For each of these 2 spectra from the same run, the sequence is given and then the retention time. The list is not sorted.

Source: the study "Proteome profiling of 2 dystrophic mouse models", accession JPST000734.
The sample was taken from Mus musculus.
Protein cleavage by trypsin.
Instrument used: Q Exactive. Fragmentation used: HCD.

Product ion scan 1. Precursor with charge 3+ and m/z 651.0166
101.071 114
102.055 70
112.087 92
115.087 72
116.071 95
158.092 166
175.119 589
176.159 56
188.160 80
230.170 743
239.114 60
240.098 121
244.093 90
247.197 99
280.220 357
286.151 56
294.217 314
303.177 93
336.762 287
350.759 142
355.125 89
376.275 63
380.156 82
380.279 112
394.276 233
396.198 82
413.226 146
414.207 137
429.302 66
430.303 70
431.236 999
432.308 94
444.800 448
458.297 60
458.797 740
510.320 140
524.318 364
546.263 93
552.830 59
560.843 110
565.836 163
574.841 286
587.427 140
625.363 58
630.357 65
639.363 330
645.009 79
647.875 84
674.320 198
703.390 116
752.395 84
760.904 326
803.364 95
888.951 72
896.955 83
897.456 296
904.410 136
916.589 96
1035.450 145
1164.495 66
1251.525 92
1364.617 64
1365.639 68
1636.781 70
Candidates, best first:
  [TMT6plex]-K[TMT6plex]LSEMTEQDQQR (confident)
Fragment ions: 101.07 = imm. Q, 102.06 = imm. E, 112.09 = imm. R-NH3, 158.09 = y1-NH3, 175.12 = y1, 230.17 = cleaved tag, 244.09 = internal QD, 286.15 = y2-NH3, 294.22 = b1++, 303.18 = y2, 350.76 = b2++, 394.28 = b3++, 413.23 = y3-H2O, 414.21 = y3-NH3, 431.24 = y3, 458.80 = b4++, 524.32 = b5++, 546.26 = y4, 565.84 = b6-H2O++, 574.84 = b6++, 587.43 = b1, 630.36 = b7-H2O++, 639.36 = b7++, 645.01 = parent-H2O+++, 674.32 = y5, 703.39 = b8++, 752.40 = b9-NH3++, 760.90 = b9++, 803.36 = y6, 904.41 = y7, 916.59 = b4, 1035.45 = y8, 1164.50 = y9, 1251.53 = y10, 1364.62 = y11
Elution time: 25.6 minutes

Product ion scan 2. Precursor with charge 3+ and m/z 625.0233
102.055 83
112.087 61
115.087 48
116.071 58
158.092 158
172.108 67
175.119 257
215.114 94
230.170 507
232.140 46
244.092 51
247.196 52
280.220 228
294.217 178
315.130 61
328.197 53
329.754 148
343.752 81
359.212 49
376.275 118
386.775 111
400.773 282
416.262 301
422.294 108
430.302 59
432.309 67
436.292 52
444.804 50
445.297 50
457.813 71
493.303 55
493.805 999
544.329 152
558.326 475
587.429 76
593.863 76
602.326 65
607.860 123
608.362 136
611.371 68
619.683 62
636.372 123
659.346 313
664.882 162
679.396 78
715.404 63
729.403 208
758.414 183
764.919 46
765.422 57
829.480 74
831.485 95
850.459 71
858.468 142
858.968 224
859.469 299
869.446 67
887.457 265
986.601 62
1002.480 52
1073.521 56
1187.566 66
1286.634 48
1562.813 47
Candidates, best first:
  [TMT6plex]-K[TMT6plex]VNADEVGGEALGR (confident)
Fragment ions: 102.06 = imm. E, 112.09 = imm. R-NH3, 158.09 = y1-NH3, 175.12 = y1, 215.11 = y2-NH3, 230.17 = cleaved tag, 232.14 = y2, 244.09 = internal GGE, 294.22 = b1++, 315.13 = internal GGEA, 328.20 = y3-NH3, 343.75 = b2++, 400.77 = b3++, 416.26 = y4, 436.29 = b4++, 493.81 = b5++, 558.33 = b6++, 587.43 = b1, 602.33 = y6, 607.86 = b7++, 608.36 = b7++ iso1, 636.37 = b8++, 659.35 = y7, 664.88 = b9++, 729.40 = b10++, 758.41 = y8, 764.92 = b11++, 765.42 = b11++ iso1, 869.45 = y9-H2O, 887.46 = y9, 986.60 = b5, 1002.48 = y10, 1073.52 = y11, 1187.57 = y12, 1286.63 = y13
Elution time: 31.9 minutes